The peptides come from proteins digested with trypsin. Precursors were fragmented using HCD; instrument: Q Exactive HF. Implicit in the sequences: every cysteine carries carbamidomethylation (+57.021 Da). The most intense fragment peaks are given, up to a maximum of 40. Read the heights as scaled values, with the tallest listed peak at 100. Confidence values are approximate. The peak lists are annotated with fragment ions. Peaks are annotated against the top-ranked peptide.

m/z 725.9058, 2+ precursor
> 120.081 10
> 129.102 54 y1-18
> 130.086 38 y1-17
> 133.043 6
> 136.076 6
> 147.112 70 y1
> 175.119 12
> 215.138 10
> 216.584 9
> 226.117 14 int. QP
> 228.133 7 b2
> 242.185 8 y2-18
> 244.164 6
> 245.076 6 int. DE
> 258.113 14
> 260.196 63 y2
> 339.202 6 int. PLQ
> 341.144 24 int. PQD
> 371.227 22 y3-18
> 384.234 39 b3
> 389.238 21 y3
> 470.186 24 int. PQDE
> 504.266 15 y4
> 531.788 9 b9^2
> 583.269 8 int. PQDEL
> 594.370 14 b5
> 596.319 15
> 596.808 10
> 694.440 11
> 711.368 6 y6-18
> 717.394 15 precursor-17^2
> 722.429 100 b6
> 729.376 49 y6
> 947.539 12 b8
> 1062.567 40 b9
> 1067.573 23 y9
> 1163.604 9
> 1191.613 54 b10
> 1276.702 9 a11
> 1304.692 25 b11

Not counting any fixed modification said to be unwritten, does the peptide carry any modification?
No, there is none to report.

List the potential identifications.
LNRPLQPQDELK
Estimated confidence: high, 99%

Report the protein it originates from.
Protein-glutamine gamma-glutamyltransferase 4 (Tgm4, Q8BZH1), residues 47 to 58.